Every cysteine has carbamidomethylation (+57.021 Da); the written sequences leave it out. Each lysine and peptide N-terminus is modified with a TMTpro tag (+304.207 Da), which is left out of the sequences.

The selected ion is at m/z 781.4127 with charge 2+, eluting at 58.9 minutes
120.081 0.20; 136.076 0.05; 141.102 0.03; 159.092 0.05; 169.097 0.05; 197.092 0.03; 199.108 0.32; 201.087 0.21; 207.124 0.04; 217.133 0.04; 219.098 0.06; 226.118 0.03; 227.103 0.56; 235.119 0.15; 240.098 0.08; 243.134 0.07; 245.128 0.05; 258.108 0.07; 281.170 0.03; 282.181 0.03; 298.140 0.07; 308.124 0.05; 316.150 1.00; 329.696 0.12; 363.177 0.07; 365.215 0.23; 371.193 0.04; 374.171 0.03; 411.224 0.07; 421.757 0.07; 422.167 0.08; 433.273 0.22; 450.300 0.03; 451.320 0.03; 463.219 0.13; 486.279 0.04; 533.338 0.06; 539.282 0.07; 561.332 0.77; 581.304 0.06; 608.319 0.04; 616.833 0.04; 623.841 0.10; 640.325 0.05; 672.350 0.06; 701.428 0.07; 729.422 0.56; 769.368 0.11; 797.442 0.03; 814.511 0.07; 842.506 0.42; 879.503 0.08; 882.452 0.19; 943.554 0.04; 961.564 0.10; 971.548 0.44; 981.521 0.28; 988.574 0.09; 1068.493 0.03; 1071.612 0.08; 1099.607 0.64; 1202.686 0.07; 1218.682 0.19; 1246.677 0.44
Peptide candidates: {"QQPALEQFPEA": "very strong"}
Formula: C64[13C]7H109N15[15N]2O22
Monoisotopic mass: 1560.8109 Da
Mass error: -0.0 ppm
Observed mass: 1560.811 Da
Residues whose order the peaks leave open: P3-A4, E10-A11
Peak annotations: 219.10 [y2], 316.15 [y3], 463.22 [y4], 433.27 [b1], 561.33 [b2], 729.42 [b4], 842.51 [b5], 971.55 [b6], 1099.61 [b7], 1246.68 [b8], 201.09 [y2-H2O], 298.14 [y3-H2O], 533.34 [a2], 701.43 [a4], 814.51 [a5], 943.55 [a6], 1071.61 [a7], 1218.68 [a8], 141.10 [internal PA-CO], 169.10 [internal PA], 199.11 [internal PE-CO], 217.13 [internal FP-CO], 226.12 [internal QP], 227.10 [internal PE], 240.10 [internal EQ-H2O], 243.13 [internal LE], 245.13 [internal FP], 258.11 [internal EQ], 282.18 [internal PAL], 371.19 [internal LEQ], 374.17 [internal FPE], 411.22 [internal PALE], 539.28 [internal PALEQ], 120.08 [F immonium]

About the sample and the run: Sample from Mus musculus. Conditions of this sample: extract: streptavidin-enriched biotinylated proteins; fraction: fraction 3. The protein sample was treated with trypsin for digestion. Fragmentation was done with HCD.